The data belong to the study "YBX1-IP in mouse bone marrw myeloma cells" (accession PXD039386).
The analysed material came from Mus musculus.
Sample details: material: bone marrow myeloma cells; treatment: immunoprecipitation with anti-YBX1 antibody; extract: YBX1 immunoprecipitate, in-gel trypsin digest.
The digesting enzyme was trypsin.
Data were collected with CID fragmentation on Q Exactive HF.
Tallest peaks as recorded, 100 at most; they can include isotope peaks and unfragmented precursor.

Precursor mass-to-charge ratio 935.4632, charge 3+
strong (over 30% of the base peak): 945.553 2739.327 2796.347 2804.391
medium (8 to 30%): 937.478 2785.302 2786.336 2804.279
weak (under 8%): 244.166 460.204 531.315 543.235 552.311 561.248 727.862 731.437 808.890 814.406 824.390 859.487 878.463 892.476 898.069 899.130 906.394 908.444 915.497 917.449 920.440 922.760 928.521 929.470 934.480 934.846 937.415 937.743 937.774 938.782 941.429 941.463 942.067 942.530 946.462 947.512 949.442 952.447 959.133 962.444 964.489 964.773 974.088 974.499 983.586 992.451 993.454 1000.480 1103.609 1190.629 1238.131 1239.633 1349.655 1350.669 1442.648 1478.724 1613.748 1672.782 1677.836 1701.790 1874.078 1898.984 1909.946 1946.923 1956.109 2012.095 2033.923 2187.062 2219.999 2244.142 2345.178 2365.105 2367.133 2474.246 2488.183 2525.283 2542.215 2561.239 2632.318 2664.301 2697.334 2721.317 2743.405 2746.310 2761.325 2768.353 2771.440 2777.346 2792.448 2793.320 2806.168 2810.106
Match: TASAETPRPSQLSQC(cam)SPFQLSTSVPK
Certainty: fairly confident, 90%
Theoretical neutral mass: 2803.3811 Da | Explained intensity: 23% | Source protein: Signal-induced proliferation-associated 1-like protein 3 (Sipa1l3, G3X9J0) | Taxon: Mus musculus | Residues whose order the peaks leave open: T1-A2, S3-A4, P7-R8, P9-L12, P17-F18, T22-V24, P25-K26
What each peak is: 2804.391 is parent; 2632.318 is y24; 1701.790 is b16; 2244.142 is y20; 2474.246 is y22; 1103.609 is y10; 1350.669 is y12; 929.470 is parent-H2O³⁺; 552.311 is y10²⁺; 244.166 is y2; 2345.178 is y21; 561.248 is b6; 1190.629 is y11; 2561.239 is b24; 814.406 is b8; 731.437 is y7; 859.487 is y8; 1478.724 is y13; 727.862 is b14²⁺; 2187.062 is b20; 1239.633 is b12; 460.204 is b5; 531.315 is y5; 543.235 is b6-H2O